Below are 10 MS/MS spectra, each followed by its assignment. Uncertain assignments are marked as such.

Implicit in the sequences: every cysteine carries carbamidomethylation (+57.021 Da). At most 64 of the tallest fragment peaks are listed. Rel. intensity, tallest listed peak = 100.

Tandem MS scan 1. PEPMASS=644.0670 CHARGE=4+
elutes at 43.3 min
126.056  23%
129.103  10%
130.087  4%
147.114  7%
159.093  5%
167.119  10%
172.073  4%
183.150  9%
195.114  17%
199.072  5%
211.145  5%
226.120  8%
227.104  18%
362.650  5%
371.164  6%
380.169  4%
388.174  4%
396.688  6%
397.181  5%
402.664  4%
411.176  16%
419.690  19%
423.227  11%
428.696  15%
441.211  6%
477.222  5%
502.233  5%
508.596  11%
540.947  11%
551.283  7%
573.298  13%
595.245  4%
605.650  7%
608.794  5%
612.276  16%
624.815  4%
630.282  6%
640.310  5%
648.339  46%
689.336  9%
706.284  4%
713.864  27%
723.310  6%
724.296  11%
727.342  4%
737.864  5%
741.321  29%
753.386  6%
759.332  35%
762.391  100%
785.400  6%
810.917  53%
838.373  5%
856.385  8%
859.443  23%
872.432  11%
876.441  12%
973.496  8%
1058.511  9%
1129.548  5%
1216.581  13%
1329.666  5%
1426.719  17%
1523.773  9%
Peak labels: no ion series assigned
Top candidate: no peptide assigned

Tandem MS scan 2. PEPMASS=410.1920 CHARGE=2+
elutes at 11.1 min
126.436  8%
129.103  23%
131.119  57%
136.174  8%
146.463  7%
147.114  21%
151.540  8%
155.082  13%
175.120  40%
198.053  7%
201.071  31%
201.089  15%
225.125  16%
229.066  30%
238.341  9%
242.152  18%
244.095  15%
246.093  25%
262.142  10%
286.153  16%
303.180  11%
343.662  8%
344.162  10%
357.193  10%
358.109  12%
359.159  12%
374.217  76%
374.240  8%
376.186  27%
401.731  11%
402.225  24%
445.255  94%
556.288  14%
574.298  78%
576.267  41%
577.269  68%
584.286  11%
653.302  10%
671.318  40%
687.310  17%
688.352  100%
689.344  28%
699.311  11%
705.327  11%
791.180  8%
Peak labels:
  175.120 y1 +R
  303.180 y2 +Q
  374.217 y3 +A
  445.255 y4 +A
  574.298 y5 +E
  246.093 b2 +MN
  286.153 y2-NH3
  357.193 y3-NH3
  556.288 y5-H2O
  671.318 y6-NH3
  229.066 b2-NH3
  358.109 b3-NH3
  201.089 internal EA
  244.095 internal NE
Top candidate: MNEAAQR
Confidence in the match: 95%

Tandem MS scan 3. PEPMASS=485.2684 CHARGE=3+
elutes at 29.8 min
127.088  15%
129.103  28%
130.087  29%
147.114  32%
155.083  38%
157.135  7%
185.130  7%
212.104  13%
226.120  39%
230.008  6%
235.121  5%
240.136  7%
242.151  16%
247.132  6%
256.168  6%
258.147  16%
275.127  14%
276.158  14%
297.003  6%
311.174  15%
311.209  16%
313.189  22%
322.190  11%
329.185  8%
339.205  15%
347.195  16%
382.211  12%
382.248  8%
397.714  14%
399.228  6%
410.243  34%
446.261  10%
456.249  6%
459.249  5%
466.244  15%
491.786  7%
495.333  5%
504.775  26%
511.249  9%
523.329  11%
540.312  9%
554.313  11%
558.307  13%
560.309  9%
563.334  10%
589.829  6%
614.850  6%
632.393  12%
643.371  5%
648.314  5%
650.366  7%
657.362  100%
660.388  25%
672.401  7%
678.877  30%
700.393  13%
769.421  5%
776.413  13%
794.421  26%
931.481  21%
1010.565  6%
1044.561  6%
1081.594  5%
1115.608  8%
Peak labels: no ion series assigned
Top candidate: unassigned

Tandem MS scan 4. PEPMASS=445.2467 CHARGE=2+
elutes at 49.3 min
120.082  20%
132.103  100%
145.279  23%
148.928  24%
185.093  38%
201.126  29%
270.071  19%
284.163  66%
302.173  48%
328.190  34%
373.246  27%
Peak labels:
  132.103 y1 +I
  302.173 b3 +TTV
  185.093 b2-H2O
  284.163 b3-H2O
Top candidate: TTVVLDEI
Confidence in the match: 45%

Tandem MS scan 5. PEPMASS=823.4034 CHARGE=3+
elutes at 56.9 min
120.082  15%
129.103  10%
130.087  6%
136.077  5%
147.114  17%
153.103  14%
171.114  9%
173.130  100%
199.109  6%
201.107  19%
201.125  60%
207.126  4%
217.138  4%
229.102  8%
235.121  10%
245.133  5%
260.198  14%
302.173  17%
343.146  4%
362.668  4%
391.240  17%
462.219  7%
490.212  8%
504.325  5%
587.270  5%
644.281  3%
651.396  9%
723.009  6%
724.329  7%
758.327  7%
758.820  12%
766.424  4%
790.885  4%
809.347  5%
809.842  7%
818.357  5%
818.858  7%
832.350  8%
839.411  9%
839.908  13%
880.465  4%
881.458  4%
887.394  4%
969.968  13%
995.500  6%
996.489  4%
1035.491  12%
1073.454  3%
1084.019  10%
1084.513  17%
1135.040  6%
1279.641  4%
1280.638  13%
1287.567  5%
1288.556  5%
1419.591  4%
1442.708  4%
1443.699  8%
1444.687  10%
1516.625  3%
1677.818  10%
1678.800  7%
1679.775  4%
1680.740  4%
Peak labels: no ion series assigned
Top candidate: none found

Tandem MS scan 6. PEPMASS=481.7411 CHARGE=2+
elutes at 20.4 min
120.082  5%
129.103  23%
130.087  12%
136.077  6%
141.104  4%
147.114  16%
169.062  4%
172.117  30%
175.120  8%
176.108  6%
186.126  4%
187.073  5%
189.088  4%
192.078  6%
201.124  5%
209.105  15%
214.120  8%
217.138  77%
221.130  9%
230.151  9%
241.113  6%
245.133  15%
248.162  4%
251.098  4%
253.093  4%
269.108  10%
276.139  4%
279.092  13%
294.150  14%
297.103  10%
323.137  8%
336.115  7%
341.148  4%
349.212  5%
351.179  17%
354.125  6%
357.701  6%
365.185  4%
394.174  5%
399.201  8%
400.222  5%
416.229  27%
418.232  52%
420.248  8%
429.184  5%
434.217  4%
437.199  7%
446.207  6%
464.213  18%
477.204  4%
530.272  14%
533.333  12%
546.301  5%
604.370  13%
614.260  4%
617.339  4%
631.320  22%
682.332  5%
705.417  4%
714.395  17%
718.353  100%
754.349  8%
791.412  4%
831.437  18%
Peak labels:
  175.120 y1 +R
  416.229 y4 +PSG
  530.272 y5 +N
  631.320 y6 +T
  718.353 y7 +S
  831.437 y8 +L
  245.133 b2 +ML
  399.201 y4-NH3
  217.138 a2
Top candidate: MLSTNPSGR
Confidence in the match: 95%

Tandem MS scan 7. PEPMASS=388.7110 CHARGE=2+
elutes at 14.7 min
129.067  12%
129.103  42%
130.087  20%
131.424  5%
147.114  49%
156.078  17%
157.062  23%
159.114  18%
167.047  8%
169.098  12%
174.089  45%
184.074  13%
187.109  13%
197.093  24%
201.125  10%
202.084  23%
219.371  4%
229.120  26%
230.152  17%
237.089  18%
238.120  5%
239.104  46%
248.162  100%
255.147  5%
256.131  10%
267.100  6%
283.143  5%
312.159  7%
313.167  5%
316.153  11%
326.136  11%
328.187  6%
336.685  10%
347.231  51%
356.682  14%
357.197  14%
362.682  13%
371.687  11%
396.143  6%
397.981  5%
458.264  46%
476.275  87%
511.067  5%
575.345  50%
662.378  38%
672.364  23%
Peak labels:
  147.114 y1 +K
  248.162 y2 +T
  347.231 y3 +V
  476.275 y4 +E
  575.345 y5 +V
  662.378 y6 +S
  202.084 b2 +NS
  129.103 y1-H2O
  130.087 y1-NH3
  230.152 y2-H2O
  458.264 y4-H2O
  184.074 b2-H2O
  283.143 b3-H2O
  174.089 a2
  159.114 internal SV-CO
  169.098 internal SV-H2O
  187.109 internal SV
  201.125 internal VT
  229.120 internal VE
  316.153 internal SVE
  328.187 internal VEV
Top candidate: NSVEVTK
Confidence in the match: 95%

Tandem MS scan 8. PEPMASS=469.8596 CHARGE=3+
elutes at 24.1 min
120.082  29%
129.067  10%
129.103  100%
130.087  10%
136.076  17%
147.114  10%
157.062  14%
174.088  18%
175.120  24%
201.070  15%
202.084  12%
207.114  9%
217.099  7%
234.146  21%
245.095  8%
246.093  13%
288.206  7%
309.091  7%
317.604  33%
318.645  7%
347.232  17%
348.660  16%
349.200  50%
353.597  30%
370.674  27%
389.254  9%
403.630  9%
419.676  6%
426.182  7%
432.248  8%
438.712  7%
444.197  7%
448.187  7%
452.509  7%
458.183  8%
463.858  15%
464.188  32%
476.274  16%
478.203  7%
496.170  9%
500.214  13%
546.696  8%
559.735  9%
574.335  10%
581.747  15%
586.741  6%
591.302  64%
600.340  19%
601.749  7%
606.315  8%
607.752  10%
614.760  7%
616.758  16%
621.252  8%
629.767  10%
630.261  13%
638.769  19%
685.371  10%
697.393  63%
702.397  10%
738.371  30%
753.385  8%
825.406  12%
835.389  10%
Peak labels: no ion series assigned
Top candidate: unassigned

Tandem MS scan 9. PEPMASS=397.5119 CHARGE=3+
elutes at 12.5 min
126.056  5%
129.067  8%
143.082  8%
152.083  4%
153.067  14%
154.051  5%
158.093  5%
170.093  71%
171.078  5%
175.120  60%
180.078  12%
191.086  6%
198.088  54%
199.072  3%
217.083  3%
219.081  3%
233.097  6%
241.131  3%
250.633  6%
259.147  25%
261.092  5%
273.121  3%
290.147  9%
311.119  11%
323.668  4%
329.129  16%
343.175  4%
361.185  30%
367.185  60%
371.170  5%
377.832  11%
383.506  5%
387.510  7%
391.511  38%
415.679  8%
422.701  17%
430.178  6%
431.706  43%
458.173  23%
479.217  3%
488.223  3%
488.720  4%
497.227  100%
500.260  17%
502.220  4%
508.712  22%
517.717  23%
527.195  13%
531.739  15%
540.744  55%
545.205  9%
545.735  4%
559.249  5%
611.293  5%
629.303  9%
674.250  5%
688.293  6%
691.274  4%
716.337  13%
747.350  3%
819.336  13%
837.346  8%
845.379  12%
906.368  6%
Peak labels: no ion series assigned
Top candidate: not identified

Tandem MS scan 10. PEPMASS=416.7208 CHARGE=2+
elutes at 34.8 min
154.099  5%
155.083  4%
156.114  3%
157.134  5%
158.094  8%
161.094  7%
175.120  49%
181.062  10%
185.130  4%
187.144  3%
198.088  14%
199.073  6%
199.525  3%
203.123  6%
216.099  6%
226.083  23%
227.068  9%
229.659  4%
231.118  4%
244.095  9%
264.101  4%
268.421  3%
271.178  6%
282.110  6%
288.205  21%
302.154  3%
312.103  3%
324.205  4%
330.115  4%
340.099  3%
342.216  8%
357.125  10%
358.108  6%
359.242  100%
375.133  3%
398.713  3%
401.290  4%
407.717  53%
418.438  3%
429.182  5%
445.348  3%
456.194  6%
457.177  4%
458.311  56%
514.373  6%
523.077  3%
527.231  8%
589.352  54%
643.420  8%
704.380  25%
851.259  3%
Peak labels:
  175.120 y1 +R
  288.205 y2 +L
  359.242 y3 +A
  458.311 y4 +V
  229.659 y4^2
  589.352 y5 +M
  244.095 b2 +DQ
  375.133 b3 +M
  158.094 y1-NH3
  271.178 y2-NH3
  342.216 y3-NH3
  226.083 b2-H2O
  227.068 b2-NH3
  357.125 b3-H2O
  358.108 b3-NH3
  456.194 b4-H2O
  457.177 b4-NH3
  527.231 b5-H2O
  216.099 a2
  407.717 precursor-H2O^2
  157.134 internal AL-CO
  185.130 internal AL
  203.123 internal MV-CO
  231.118 internal MV
  302.154 internal MVA
Top candidate: DQMVALR
Confidence in the match: 40%

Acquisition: Species sampled: Trichoplusia ni. Experimental condition: strain: High Five cells; material: purified recombinant human UBR4/KCMF1/CALM1 complex with copurified insect proteins; extract: HisTrap affinity and size-exclusion purification. Enzyme used for proteolysis: trypsin. Spectra were acquired by HCD fragmentation; the instrument was Orbitrap Exploris 480.